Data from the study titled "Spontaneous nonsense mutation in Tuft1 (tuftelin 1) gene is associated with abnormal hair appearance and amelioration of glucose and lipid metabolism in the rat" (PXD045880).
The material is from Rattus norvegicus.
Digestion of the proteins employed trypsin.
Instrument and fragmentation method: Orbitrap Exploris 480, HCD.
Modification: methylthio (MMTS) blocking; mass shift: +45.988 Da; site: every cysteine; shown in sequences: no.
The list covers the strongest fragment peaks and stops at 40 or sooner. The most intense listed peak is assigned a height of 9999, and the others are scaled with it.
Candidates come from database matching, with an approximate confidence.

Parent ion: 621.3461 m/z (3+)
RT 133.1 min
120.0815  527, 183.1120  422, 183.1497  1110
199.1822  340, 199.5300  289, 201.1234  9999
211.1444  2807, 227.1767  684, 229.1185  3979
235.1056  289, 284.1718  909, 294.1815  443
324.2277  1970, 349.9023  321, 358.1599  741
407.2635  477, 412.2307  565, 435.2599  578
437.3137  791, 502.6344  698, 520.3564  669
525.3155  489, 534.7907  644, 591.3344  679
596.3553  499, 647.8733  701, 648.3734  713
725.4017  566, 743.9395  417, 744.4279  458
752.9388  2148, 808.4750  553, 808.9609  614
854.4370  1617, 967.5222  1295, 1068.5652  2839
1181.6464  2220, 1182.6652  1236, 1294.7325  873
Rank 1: DLEPLILTIEEAIQHK
P(correct): 99%
Precursor mass error: -1.7 ppm
Explained intensity: 86%
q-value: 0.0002
Protein: Aldehyde oxidase 1 (Aox1, Q9Z0U5)
Observed mass: 1861.016 Da
Matched peaks: 183.1497 -> int(PL-28), 199.1822 -> int(LI-28), 201.1234 -> a2, 211.1444 -> int(PL), 227.1767 -> int(LI), 229.1185 -> b2, 284.1718 -> y2, 324.2277 -> int(PLI), 358.1599 -> b3, 412.2307 -> y3, 437.3137 -> int(PLIL), 525.3155 -> y4, 534.7907 -> y9^2, 591.3344 -> y10^2, 596.3553 -> y5, 647.8733 -> y11^2, 648.3734 -> y11^2 13C, 725.4017 -> y6, 743.9395 -> y13-18^2, 744.4279 -> y13-17^2, 752.9388 -> y13^2, 808.9609 -> y14-17^2, 854.4370 -> y7, 967.5222 -> y8, 1068.5652 -> y9, 1181.6464 -> y10, 1294.7325 -> y11